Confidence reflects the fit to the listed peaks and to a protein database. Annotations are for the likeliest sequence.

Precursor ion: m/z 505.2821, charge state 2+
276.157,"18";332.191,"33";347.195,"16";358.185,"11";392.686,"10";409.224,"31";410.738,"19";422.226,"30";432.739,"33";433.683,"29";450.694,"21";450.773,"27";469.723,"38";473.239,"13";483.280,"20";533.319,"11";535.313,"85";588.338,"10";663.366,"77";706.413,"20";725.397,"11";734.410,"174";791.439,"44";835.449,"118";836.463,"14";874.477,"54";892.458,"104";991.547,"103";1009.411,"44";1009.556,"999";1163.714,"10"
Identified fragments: 276.157 y3, 347.195 y4, 588.338 y6, 725.397 y7, 422.226 b3, 535.313 b4, 663.366 b5, 332.191 b5++, 734.410 b6, 835.449 b7, 409.224 b7-H2O++, 874.477 b8-H2O, 706.413 a6, 1009.556 parent, 836.463 b7 isotope
Interpretation: RQHLQATGV
Certainty: 0.99
Formula: C42H72N16O13 | Calculated monoisotopic mass: 1008.5465 Da | Bond coverage: 6 of 8 | Source protein: Cullin-3 (CUL3, Q13618) | Location: 488-496 | Precursor neutral mass: 1008.550 Da

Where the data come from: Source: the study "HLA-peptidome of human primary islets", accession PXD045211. The sample is from Homo sapiens. No protease digestion was performed before the peptides were measured. Mass spectrometer: timsTOF SCP.